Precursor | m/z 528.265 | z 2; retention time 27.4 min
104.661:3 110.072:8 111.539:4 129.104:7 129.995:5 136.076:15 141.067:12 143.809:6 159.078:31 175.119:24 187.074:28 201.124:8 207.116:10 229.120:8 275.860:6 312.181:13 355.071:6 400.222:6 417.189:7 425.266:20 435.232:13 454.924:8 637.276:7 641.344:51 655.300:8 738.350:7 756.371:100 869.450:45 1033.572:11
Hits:
1) GEIDSEIHR (prob. 99%)
Modified residues: none | Calculated monoisotopic mass: 1054.5043 Da | Cleavages seen: 6 of 8
Labelled peaks: imm(H) (110.072) | a2 (159.078) | y1 (175.119) | b2 (187.074) | internal-ID-CO (201.124) | internal-ID (229.120) | y2 (312.181) | y3 (425.266) | y7++ (435.232) | y5 (641.344) | y6 (756.371) | y7 (869.450)

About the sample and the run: Protein cleavage by trypsin. Acquisition: HCD on Orbitrap Fusion Lumos.